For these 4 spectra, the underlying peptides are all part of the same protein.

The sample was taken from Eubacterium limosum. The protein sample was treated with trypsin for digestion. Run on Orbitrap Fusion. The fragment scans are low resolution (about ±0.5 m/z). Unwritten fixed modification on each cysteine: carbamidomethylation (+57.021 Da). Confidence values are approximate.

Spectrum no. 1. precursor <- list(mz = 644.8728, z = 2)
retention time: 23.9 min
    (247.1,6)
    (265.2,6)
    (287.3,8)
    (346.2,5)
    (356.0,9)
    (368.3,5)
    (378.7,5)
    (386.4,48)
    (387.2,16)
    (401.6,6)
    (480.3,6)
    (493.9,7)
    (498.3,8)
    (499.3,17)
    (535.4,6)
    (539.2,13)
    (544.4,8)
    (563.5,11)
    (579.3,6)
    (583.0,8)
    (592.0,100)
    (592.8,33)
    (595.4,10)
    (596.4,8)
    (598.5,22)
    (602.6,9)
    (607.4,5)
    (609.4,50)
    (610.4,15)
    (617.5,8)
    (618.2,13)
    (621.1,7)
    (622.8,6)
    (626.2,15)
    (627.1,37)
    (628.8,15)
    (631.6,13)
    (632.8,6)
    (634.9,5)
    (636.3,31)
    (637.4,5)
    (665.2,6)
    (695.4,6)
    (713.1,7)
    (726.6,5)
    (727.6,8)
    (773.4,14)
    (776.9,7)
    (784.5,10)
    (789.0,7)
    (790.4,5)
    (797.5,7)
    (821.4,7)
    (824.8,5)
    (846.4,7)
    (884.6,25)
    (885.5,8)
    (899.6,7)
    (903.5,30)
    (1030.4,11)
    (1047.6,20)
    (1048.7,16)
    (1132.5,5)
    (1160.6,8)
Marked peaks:
368.3,y3-H2O
386.4,y3
499.3,y4
535.4,a5
563.5,b5
598.5,y5
636.3,p-H2O^2
726.6,y6
773.4,b7-NH3
790.4,b7
797.5,y7
884.6,y8
885.5,y8 iso1
903.5,b8
1047.6,y9
1048.7,y9 iso1
Match: KLYSAQVIPNR, probability 0.99

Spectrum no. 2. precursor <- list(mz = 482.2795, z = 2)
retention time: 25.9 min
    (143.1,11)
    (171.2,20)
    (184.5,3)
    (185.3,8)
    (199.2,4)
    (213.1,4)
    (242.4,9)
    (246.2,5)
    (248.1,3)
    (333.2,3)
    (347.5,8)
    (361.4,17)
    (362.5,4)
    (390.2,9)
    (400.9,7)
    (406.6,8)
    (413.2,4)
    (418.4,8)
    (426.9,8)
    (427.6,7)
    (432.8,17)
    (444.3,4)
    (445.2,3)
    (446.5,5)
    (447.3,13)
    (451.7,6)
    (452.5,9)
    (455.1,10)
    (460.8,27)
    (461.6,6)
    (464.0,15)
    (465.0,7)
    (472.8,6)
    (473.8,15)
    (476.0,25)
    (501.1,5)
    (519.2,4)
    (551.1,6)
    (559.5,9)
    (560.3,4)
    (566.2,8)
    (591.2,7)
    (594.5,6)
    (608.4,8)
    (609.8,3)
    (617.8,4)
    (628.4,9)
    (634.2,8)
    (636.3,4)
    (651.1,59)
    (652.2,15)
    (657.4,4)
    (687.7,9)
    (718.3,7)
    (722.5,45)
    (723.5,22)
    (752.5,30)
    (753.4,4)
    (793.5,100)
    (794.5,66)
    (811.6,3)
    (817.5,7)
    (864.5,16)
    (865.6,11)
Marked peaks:
143.1,a2
171.2,b2
242.4,b3
246.2,y2
432.8,y8^2
559.5,y5
722.5,y6
723.5,y6 iso1
793.5,y7
794.5,y7 iso1
817.5,b8
864.5,y8
865.6,y8 iso1
Match: VAAYEAIVK, probability 0.99

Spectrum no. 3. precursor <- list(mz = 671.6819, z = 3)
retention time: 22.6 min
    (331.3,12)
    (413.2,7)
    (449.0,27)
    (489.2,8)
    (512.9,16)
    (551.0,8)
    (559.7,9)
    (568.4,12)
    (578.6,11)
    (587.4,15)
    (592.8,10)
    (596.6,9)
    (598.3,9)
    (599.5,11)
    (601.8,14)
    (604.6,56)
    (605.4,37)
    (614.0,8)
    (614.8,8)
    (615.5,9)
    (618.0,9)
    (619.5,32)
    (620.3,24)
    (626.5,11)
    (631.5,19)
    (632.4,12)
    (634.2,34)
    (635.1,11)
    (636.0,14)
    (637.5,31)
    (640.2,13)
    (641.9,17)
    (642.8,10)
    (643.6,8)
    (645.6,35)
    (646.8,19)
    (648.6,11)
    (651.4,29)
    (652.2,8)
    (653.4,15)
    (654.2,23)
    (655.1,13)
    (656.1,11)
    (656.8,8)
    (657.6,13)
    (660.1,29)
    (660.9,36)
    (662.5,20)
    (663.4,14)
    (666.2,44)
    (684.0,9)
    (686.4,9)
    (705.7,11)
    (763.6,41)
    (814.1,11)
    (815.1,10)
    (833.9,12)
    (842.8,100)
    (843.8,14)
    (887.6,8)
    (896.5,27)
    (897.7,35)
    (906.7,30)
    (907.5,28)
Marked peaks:
512.9,y9^2
587.4,y5
634.2,y11^2
686.4,y6
763.6,y13^2 or b14^2
814.1,y14^2
842.8,y15^2
896.5,y8
906.7,y16^2
Match: SNQGTCVNQKPLVVQGQR, probability 0.99

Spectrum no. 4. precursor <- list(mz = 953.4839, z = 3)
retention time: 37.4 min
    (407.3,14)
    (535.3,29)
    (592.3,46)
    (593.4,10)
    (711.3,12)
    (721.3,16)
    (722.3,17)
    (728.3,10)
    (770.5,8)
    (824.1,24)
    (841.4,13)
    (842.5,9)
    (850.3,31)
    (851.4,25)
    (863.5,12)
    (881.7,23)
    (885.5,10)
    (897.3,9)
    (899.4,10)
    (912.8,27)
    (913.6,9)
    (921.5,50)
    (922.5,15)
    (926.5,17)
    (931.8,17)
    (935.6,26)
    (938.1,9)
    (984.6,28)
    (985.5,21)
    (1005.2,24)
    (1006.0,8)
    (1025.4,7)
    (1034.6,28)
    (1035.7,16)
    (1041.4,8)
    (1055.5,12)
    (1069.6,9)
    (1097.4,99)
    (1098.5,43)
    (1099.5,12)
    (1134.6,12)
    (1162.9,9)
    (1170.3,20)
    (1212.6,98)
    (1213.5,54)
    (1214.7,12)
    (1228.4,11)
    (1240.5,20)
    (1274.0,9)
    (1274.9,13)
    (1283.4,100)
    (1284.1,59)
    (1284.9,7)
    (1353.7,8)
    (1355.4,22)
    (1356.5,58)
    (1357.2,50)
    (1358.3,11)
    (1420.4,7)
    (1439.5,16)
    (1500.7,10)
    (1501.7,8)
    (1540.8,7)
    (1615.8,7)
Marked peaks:
407.3,y3
535.3,y4
592.3,y5
593.4,y5 iso1
721.3,y6
770.5,b15^2 or b8
824.1,y15^2
850.3,y7
863.5,b17^2
881.7,y16^2
885.5,b9
912.8,b18^2
921.5,y8
922.5,y8 iso1
938.1,y17^2
984.6,b10
985.5,b10 iso1
1005.2,b20^2
1034.6,y9
1035.7,y9 iso1
1069.6,b21^2 or a11
1097.4,b11
1098.5,b11 iso1
1162.9,b23^2
1212.6,b12
1213.5,b12 iso1
1283.4,b25^2
1356.5,b26^2
Match: ITGQVAAEDVIDPETGEVLAEEGQIFK, probability 0.99

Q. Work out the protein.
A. DNA-directed RNA polymerase subunit beta (rpoB, A0AAC9W5P9).

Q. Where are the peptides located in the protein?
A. KLYSAQVIPNR (155-165), ITGQVAAEDVIDPETGEVLAEEGQIFK (287-313), SNQGTCVNQKPLVVQGQR (739-756), VAAYEAIVK (1129-1137).

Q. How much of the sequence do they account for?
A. They cover 65 of 1227 residues (5%).